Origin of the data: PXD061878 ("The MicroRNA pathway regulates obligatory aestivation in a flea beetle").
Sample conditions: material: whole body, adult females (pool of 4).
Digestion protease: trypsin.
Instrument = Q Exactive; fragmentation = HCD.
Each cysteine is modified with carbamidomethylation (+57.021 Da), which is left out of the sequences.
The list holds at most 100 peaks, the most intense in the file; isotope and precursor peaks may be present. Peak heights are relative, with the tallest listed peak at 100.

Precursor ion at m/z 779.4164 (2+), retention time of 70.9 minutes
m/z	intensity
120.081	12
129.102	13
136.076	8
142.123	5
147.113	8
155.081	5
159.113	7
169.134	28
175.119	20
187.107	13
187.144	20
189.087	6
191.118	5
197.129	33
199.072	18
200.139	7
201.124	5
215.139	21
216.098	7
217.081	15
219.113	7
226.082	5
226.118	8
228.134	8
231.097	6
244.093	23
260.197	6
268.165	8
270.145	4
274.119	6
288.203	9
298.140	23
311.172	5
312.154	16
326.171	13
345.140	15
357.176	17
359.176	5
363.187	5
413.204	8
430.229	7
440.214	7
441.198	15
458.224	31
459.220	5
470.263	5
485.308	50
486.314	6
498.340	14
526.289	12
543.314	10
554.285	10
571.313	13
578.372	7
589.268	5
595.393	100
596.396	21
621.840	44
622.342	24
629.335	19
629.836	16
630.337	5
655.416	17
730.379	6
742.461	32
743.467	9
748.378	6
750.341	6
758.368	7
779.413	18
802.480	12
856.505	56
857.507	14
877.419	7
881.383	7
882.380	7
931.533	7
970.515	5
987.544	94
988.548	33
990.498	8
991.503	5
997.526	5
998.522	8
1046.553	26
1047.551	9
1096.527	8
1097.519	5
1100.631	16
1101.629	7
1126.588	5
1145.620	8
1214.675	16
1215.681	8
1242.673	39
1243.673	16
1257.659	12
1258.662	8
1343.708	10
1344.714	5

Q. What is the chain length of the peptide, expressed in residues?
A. Peptide length = 14 residues.

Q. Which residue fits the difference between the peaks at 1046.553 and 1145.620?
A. Delta = 99.067; match: valine (V) (residue mass 99.068).

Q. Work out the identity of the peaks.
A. 120.081 (imm. F); 129.102 (y1-H2O); 147.113 (y1); 189.087 (a2); 199.072 (b2-H2O); 217.081 (b2); 260.197 (y2); 268.165 (internal GLP); 298.140 (b3-H2O); 312.154 (internal PVD); 413.204 (b4); 441.198 (internal PVDE); 485.308 (y4); 486.314 (y4+i); 621.840 (y11²⁺); 622.342 (y11²⁺+i); 655.416 (y6); 779.413 (prec²⁺); 802.480 (y7); 931.533 (y8); 1046.553 (y9); 1047.551 (y9+i); 1145.620 (y10); 1242.673 (y11); 1243.673 (y11+i)

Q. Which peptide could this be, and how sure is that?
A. DTVPVDEFGLPQLK
Certainty: 0.90
Likely also present: LTENIMNFPPLIR (2+, m/z 779.43): 175.119 (y1); 215.139 (b2); 288.203 (y2); 458.224 (b4); 498.340 (y4); 571.313 (b5); 595.393 (y5); 742.461 (y6); 856.505 (y7); 987.544 (y8); 1100.631 (y9); 1214.675 (y10); 1343.708 (y11)